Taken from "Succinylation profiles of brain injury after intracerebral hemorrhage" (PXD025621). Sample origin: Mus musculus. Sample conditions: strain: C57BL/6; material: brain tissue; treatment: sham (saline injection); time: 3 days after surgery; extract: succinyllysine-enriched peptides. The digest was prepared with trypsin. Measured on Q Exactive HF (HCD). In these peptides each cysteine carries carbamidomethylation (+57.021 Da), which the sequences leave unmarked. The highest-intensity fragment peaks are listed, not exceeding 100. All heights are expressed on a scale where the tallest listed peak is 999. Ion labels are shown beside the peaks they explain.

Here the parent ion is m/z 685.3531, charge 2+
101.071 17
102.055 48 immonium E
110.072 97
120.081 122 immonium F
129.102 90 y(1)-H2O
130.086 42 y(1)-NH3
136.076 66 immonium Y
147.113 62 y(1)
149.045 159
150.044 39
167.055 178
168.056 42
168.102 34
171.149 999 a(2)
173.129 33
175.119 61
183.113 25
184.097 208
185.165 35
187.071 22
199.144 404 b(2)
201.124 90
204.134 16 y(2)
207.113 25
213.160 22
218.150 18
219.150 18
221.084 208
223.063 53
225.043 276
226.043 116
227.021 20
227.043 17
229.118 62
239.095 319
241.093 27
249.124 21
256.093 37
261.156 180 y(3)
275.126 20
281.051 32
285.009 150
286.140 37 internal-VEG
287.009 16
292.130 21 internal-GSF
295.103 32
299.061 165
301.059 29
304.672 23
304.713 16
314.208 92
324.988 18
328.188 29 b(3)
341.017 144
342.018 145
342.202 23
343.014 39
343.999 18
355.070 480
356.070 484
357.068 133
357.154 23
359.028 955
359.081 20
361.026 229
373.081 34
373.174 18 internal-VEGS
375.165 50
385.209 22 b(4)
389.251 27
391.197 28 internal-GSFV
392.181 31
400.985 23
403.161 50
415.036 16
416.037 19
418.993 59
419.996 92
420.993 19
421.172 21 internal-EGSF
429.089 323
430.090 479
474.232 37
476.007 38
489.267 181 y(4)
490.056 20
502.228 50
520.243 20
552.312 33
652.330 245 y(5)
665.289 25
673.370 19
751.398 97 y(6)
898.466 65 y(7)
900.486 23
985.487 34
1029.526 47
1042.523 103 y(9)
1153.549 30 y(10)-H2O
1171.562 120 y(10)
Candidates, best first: {"VVEGSFVYK[Succinyl]GGK": "almost certain"}
Modified residues: succinylation on K9 | Formula: C63H96N14O20 | Theoretical neutral mass: 1368.6925 Da | Explained intensity: 30% | Backbone bonds with an ion: 10 of 11 | Source protein: Rab GDP dissociation inhibitor alpha (Gdi1, P50396) | Residues: 104-115 | Neutral mass: 1368.692 Da